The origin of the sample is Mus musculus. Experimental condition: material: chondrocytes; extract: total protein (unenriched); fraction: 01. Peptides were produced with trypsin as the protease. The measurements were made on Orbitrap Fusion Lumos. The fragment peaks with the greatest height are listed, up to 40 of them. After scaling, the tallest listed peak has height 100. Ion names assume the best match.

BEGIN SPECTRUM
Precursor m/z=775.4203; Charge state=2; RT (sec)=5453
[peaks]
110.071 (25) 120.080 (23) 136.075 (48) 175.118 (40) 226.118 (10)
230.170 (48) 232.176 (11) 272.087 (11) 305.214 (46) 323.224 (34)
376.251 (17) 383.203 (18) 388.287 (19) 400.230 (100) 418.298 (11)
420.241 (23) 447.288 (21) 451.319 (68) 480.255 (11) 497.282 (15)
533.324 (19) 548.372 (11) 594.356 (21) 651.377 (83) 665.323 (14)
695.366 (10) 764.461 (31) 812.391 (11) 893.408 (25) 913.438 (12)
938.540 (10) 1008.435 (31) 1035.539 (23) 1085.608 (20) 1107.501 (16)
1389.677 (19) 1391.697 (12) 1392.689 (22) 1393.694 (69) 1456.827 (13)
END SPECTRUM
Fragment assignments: 451.319 = y1, 420.241 = b1, 665.323 = b3, 812.391 = b4, 913.438 = b5, 120.080 = F immonium, 305.214 = whole tag
Potential peptides:
  (tmtpro)-DMNFTWK(tmtpro)	probable
Modified residues: a TMTpro tag on the N-terminus and a TMTpro tag on K7 | Calculated mass: 1548.8256 Da | Mass error: +0.3 ppm | Matched intensity: 18% | Backbone bonds with an ion: 5 of 6 | Order taken from the database: M2-N3